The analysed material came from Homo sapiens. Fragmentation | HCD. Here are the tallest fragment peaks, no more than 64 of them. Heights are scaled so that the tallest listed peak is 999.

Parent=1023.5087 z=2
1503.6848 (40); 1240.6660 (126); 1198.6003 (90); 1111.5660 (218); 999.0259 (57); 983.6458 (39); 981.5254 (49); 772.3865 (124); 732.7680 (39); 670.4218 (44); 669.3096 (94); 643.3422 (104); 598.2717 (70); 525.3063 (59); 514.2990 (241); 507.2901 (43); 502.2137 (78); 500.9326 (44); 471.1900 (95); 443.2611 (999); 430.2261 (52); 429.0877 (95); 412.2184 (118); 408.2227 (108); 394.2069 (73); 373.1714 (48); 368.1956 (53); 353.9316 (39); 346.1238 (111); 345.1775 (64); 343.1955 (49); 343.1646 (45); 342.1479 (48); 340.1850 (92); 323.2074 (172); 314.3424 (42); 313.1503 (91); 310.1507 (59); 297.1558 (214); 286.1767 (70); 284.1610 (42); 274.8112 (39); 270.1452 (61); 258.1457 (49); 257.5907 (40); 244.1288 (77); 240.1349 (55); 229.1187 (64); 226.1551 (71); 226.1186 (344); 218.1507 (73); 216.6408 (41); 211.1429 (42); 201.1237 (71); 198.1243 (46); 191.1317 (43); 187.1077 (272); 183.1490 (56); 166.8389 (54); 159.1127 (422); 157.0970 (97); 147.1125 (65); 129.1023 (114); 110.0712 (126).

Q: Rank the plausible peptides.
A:
1. SVVGSLSSMSPLEEEAPQAK, 99%

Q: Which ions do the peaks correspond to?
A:
y1: 147.1125
y2: 218.1507
y4: 443.2611
y5: 514.2990
y6: 643.3422
y7: 772.3865
y10: 1111.5660
y11: 1198.6003
y14: 1503.6848
b2: 187.1077
b3: 286.1767
b4: 343.1955
b5: 430.2261
y1-H2O: 129.1023
y2-NH3: 201.1237
b5-H2O: 412.2184
b6-H2O: 525.3063
a2: 159.1127
int(VG): 157.0970
int(PL-CO): 183.1490
int(PQ-CO): 198.1243
int(PL): 211.1429
int(PQ): 226.1186
int(GSL-H2O): 240.1349
int(VGS): 244.1288
int(GSL): 258.1457
int(APQ): 297.1558
int(PLE): 340.1850
int(GSLS): 345.1775
int(APQA): 368.1956
int(PLEEE): 598.2717
int(PLEEEA): 669.3096